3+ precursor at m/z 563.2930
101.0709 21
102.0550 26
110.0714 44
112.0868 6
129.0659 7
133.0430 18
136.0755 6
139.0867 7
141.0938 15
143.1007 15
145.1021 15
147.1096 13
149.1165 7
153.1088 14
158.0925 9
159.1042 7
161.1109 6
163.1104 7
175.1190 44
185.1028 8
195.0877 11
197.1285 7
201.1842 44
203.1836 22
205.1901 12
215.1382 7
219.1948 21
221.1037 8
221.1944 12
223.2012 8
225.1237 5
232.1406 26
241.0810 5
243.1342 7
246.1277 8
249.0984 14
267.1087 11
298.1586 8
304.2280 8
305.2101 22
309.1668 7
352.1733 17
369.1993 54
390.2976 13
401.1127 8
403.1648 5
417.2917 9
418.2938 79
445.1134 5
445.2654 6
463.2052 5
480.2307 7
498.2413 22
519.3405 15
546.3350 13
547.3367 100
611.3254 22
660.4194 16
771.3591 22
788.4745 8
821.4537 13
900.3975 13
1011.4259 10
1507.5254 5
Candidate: (+304.21)-LELQEC(+57.02)LEHGR (high, 99%)
PTMs: an iTRAQ 8-plex tag on the N-terminus and carbamidomethylation on C6; Error: -5.6 ppm; Explained intensity: 66%; Backbone bonds with an ion: 10 of 10; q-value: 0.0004; Protein: DNA (cytosine-5)-methyltransferase 3A (Dnmt3a, Q1LZ53); Observed mass: 1686.857 Da; Order not shown by the fragments: none
Assigned peaks:
101.0709 21 Imm-Q
102.0550 26 Imm-E
110.0714 44 Imm-H
112.0868 6 Imm-R-NH3
129.0659 7 unknown
133.0430 18 Imm-C(cam)
136.0755 6 unknown
139.0867 7 unknown
141.0938 15 unknown
143.1007 15 unknown
145.1021 15 unknown
147.1096 13 unknown
149.1165 7 unknown
153.1088 14 unknown
158.0925 9 y1-NH3
159.1042 7 unknown
161.1109 6 unknown
163.1104 7 unknown
175.1190 44 y1
185.1028 8 y3^2
195.0877 11 internal HG
197.1285 7 unknown
201.1842 44 unknown
203.1836 22 unknown
205.1901 12 unknown
215.1382 7 internal EL-CO
219.1948 21 unknown
221.1037 8 unknown
221.1944 12 unknown
223.2012 8 unknown
225.1237 5 internal EL-H2O
232.1406 26 y2
241.0810 5 unknown
243.1342 7 internal EL
246.1277 8 unknown
249.0984 14 internal EH-H2O
267.1087 11 internal EH
298.1586 8 unknown
304.2280 8 unknown
305.2101 22 cleaved tag
309.1668 7 unknown
352.1733 17 y3-NH3
369.1993 54 y3
390.2976 13 a1
401.1127 8 unknown
403.1648 5 internal EC(+57.02)L
417.2917 9 unknown
418.2938 79 b1
445.1134 5 unknown
445.2654 6 unknown
463.2052 5 unknown
480.2307 7 y4-H2O
498.2413 22 y4
519.3405 15 a2
546.3350 13 unknown
547.3367 100 b2
611.3254 22 y5
660.4194 16 b3
771.3591 22 y6
788.4745 8 b4
821.4537 13 unknown
900.3975 13 y7
1011.4259 10 y8-NH3
1507.5254 5 unknown

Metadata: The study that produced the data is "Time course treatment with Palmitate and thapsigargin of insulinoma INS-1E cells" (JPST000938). This one is from Rattus rattus. Sample details: material: INS-1E insulinoma cells; strain: INS-1E. Proteins were digested with trypsin. Acquired on LTQ Orbitrap Velos with HCD.